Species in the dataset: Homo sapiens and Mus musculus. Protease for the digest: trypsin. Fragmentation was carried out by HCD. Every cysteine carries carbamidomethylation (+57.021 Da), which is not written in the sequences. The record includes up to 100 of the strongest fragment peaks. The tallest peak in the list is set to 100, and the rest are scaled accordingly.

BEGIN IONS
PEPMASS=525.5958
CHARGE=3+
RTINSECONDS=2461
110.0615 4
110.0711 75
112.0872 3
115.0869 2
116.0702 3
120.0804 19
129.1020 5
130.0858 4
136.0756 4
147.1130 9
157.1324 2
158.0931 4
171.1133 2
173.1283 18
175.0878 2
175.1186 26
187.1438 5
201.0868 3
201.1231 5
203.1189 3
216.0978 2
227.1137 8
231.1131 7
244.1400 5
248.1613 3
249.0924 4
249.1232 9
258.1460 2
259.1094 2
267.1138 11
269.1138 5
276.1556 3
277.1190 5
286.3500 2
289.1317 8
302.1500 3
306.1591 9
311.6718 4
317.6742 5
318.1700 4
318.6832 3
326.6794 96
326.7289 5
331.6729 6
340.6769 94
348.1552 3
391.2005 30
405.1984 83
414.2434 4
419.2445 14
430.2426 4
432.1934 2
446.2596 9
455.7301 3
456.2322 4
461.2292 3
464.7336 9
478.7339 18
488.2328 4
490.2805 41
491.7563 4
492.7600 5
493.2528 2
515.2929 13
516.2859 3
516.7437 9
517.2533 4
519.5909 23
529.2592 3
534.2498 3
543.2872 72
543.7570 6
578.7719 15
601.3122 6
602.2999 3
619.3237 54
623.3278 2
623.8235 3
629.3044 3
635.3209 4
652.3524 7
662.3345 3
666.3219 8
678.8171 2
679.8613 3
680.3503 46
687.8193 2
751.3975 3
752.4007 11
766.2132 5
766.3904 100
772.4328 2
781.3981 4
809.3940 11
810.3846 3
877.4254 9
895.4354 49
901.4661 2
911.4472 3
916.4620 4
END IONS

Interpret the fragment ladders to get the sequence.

For the precursor at m/z 525.5958 in charge state 3+, the neutral mass is 1573.766 Da.

Start at 19.018 (water plus a proton) and follow the y series from the C-terminus:
y1 175.1186: +156.1008 = R
y2 306.1591: +131.0405 = M
y3 419.2445: +113.0854 = L/I
y4 490.2805: +71.0360 = A
y5 619.3237: +129.0432 = E
y6 766.3904: +147.0667 = F
y7 895.4354: +129.0450 = E
Delta mass, final y ion to intact peptide (MH+): 679.34 = a stretch of undetermined residues

b-ion ladder, read starting at the N-terminus, from a single proton (1.007):
b2 244.1400: +243.1327 = a gap (could be D + K, or R + S, in either order)
b4 414.2434: +170.1034 = a gap (could be A + V, or G + L/I, in either order)
b5 543.2872: +129.0438 = E
b6 680.3503: +137.0631 = H
b7 809.3940: +129.0437 = E

From these steps alone: <gap 243.1327><gap 170.1034>EHEFEALMR. Mass does not tell L from I, so L stands for either.

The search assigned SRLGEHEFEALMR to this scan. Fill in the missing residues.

243.1327: SR, 243.133 by calculation
170.1034: LG, 170.106 by calculation
Calculated mass 1573.767 Da; observed 1573.766 Da.

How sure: very high
Peak annotations: 175.1186 -> y1, 306.1591 -> y2, 419.2445 -> y3, 490.2805 -> y4, 619.3237 -> y5, 766.3904 -> y6, 895.4354 -> y7, 516.7437 -> y8++, 666.3219 -> y11++, 244.1400 -> b2, 414.2434 -> b4, 543.2872 -> b5, 680.3503 -> b6, 340.6769 -> b6++, 809.3940 -> b7, 405.1984 -> b7++, 478.7339 -> b8++, 578.7719 -> b10++, 635.3209 -> b11++, 158.0931 -> y1-NH3, 289.1317 -> y2-NH3, 601.3122 -> y5-H2O, 602.2999 -> y5-NH3, 877.4254 -> y7-H2O, 227.1137 -> b2-NH3, 662.3345 -> b6-H2O, 331.6729 -> b6-H2O++, 534.2498 -> b9-H2O++, 515.2929 -> a5, 652.3524 -> a6, 781.3981 -> a7, 519.5909 -> p-H2O+++, 171.1133 -> internal LG, 201.0868 -> internal EA, 249.1232 -> internal EF-CO, 259.1094 -> internal EF-H2O, 277.1190 -> internal EF, 348.1552 -> internal FEA, 110.0711 -> imm(H), 112.0872 -> imm(R-NH3), 120.0804 -> imm(F)